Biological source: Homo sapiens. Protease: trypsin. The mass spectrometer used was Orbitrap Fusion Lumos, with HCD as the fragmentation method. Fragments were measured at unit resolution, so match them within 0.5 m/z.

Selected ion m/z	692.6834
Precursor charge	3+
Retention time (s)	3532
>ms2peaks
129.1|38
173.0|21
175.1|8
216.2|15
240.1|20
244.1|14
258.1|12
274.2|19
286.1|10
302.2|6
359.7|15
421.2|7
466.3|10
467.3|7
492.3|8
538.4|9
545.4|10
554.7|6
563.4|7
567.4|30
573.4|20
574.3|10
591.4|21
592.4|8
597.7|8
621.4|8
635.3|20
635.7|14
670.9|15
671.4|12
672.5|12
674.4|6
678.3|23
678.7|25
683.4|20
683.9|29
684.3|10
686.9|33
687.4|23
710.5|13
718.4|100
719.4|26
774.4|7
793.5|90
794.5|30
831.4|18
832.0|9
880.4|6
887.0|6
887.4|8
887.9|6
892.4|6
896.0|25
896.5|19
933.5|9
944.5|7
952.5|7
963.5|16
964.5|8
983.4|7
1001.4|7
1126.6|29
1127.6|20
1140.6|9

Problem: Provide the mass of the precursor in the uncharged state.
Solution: 2075.028 Da, where the mass equals 3 times (m/z − 1.00728).

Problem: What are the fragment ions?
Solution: {"y(1)": 175.1, "y(2)": 274.2, "y(5)": 621.4, "y(6)": 718.4, "y(8)": 933.5, "y(10)++": 538.4, "y(13)++": 710.5, "y(14)++": 774.4, "y(15)++": 831.4, "y(15)+++": 554.7, "y(16)++": 896.0, "y(17)++": 952.5, "y(17)+++": 635.7, "b(1)": 173.0, "b(2)": 286.1, "b(8)": 1001.4, "y(16)-H2O++": 887.0, "b(8)-H2O": 983.4, "b(10)-H2O++": 563.4, "b(12)-H2O++": 670.9, "a(2)": 258.1, "p-H2O+++": 686.9, "y(6) isotope": 719.4}

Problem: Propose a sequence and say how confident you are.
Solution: [Carbamyl]-EIENQKTDAASKPFAEVR
Assignment confidence: 90%
Also possible: n/a

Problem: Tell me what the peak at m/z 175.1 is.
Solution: The peak at m/z 175.1 belongs to y(1), i.e. the last residue (R), charge 1+.

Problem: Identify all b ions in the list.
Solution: b1, b2 and b8.

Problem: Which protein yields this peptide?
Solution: Peptidyl-prolyl cis-trans isomerase G (PPIG, Q13427), residues 153 to 170.

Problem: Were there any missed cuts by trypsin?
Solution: Yes; the enzyme missed 1, after K6.